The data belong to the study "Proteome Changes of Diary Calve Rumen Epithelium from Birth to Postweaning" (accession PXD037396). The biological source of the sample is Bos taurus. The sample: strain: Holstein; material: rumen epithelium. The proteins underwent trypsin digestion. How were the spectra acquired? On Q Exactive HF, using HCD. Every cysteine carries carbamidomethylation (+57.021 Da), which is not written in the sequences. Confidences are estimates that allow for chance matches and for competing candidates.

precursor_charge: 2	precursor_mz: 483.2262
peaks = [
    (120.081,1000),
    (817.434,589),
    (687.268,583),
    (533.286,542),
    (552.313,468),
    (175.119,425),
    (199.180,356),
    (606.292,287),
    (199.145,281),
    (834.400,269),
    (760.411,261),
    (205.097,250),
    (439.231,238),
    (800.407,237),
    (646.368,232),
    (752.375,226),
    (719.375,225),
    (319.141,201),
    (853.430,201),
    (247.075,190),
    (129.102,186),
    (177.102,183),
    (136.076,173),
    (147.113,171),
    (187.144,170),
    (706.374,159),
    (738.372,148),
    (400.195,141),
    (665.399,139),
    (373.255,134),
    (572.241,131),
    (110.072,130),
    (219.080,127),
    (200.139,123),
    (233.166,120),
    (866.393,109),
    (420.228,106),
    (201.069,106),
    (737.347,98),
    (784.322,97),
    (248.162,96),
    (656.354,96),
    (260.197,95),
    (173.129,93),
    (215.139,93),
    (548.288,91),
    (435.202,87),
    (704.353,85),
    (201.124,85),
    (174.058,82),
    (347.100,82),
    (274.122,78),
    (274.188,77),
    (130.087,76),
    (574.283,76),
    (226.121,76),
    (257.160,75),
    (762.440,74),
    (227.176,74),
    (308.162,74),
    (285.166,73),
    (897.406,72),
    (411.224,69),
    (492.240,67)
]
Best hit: MDLGECLK (prob. 0.90)
PTMs: only the fixed ones | Molecular formula: C39H68N10O14S2 | Theoretical neutral mass: 964.4358 Da | Precursor mass error: +2.1 ppm | From protein: Luc7-like protein (LUC7L2, A0AAA9TXR2) | Protein's organism: Bos taurus | Neutral mass: 964.438 Da | Order not fixed by the main ion series: G4-E5
Fragment matches: 147.113 is y1+ | 260.197 is y2+ | 420.228 is y3+ | 606.292 is y5+ | 719.375 is y6+ | 834.400 is y7+ | 247.075 is b2+ | 129.102 is y1-H2O+ | 130.087 is y1-NH3+ | 219.080 is a2+